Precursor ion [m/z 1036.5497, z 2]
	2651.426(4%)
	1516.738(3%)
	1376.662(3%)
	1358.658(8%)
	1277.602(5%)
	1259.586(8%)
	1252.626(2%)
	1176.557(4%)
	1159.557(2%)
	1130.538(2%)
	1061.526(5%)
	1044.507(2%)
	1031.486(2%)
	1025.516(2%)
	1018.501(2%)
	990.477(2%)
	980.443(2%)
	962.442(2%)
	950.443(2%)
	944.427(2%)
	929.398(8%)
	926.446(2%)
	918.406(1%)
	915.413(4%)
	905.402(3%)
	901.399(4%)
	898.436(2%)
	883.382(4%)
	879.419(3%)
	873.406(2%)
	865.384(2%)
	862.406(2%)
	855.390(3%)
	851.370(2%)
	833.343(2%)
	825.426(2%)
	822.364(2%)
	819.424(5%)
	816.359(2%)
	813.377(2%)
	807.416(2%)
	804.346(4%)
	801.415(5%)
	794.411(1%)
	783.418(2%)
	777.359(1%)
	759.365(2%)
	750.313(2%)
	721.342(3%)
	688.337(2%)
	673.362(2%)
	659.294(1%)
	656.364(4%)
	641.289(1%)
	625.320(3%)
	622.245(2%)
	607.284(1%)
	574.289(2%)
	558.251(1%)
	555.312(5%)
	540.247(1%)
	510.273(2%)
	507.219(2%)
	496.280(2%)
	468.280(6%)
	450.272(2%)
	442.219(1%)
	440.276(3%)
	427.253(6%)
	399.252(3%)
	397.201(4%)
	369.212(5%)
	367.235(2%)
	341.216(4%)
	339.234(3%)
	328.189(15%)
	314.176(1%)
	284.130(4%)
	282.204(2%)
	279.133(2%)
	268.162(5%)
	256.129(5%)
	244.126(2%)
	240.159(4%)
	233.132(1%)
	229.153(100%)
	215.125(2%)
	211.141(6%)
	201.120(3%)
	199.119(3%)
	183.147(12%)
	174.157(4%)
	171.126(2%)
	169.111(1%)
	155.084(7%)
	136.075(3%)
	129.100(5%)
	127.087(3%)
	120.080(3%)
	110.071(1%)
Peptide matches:
1. LDVVQTYNQDTVTGPLVPL, probability 99%
Chemical formula: C93H150N22O31; Calculated monoisotopic mass: 2071.0837 Da; Error: +0.5 ppm; Bonds covered: 10 of 18; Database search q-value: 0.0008; Cleavage: one end was not made by the enzyme; Residues the ladder does not order: L1-V3, N8-Q9, T13-V17, P18-L19
Identified fragments:
mz,ion
229.153,y2
328.189,b3
427.253,b4
555.312,b5
656.364,b6
819.424,b7
1061.526,b9
1176.557,b10
1277.602,b11
1376.662,b12
801.415,b7-H2O
1044.507,b9-NH3
1259.586,b11-H2O
1358.658,b12-H2O
1516.738,b14-H2O
201.120,a2
256.129,internal TGP
367.235,internal GPLV
369.212,internal TGPL
507.219,internal QTYN
136.075,imm Y

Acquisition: The peptides result from digestion with trypsin.